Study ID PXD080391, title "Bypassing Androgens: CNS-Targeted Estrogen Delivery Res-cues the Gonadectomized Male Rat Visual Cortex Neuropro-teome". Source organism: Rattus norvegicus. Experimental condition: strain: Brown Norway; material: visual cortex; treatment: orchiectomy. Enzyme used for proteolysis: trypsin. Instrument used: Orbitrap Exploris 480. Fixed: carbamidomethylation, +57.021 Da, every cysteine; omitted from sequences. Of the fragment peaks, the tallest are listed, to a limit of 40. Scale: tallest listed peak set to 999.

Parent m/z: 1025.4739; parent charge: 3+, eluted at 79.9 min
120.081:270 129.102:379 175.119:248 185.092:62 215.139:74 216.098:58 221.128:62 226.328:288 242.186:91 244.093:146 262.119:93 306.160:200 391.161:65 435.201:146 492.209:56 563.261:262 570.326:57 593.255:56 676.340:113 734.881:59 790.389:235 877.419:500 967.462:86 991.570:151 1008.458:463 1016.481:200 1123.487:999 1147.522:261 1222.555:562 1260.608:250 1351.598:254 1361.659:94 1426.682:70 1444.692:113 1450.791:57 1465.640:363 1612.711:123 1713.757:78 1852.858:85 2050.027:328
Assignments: 175.119 y1, 306.160 y2, 435.201 y3, 563.261 y4, 676.340 y5, 790.389 y6, 877.419 y7, 1008.458 y8, 1123.487 y9, 1222.555 y10, 1351.598 y11, 1465.640 y12, 1612.711 y13, 1713.757 y14, 242.186 b2, 570.326 b5, 1016.481 b9, 1147.522 b10, 1260.608 b11, 1361.659 b12, 1852.858 b16, 1444.692 b13-H2O, 967.462 b17-H2O^2, 215.139 int LT, 216.098 int NT, 244.093 int NE, 262.119 int FN, 391.161 int FNE, 492.209 int TFNE, 120.081 imm(F)
Best candidate: LKEAQNTCAMLTTFNEVDMSNIQEMR
Confidence: 98%
PTMs: only the fixed ones; Elemental formula: C126H208N36O45S4; Calculated mass: 3073.3977 Da; From protein: Dihydrolipoyllysine-residue succinyltransferase component of 2-oxoglutarate dehydrogenase complex, mitochondrial (Dlst, Q01205); Stretches of unproven order: L1-K2, E3-Q5, N6-A9